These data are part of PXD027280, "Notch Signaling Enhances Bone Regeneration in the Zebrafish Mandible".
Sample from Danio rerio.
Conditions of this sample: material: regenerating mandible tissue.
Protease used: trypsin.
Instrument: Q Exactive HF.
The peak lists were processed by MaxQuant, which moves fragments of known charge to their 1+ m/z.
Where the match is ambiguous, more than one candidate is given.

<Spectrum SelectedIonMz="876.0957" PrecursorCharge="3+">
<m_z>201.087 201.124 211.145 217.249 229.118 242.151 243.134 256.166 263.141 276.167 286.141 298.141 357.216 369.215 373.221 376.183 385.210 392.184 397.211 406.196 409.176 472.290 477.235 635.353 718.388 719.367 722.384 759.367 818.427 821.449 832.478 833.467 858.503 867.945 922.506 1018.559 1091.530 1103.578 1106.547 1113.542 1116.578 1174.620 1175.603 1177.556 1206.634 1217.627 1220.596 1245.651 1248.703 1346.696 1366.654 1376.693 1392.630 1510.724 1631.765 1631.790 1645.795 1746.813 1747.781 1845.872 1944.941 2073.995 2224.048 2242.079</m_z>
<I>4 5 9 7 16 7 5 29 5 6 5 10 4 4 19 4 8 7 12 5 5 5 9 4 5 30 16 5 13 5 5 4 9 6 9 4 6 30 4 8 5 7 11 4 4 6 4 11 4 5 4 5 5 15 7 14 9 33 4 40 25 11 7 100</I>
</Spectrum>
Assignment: GVVEPAEVVDNGDQTH[Carbamidomethyl]TVSYVPTR
Assignment confidence: 0.90
Elemental formula: C112H176N32O41
Explained intensity: 63%
Bonds covered: 17 of 23
Observed mass: 2625.265 Da
Annotated peaks: internal AE = 201.087, internal TV = 201.124, internal VE = 229.118, b(3)+ = 256.166, internal YV = 263.141, y(2)+ = 276.167, internal EPA = 298.141, a(4)+ = 357.216, y(3)+ = 373.221, b(4)+ = 385.210, internal VEPA = 397.211, y(4)+ = 472.290, y(5)+ = 635.353, y(6)+ = 722.384, y(13)++ = 759.367, y(7)+ = 821.449, y(8)+ = 922.506, b(11)-H2O+ = 1091.530, y(9)+ = 1116.578, y(21)-NH3++ = 1177.556, y(10)+ = 1217.627, b(14)-NH3+ = 1392.630, b(15)+ = 1510.724, y(14)+ = 1631.790, y(15)+ = 1746.813, y(16)+ = 1845.872, y(17)+ = 1944.941, y(18)+ = 2073.995, y(20)-H2O+ = 2224.048, y(20)+ = 2242.079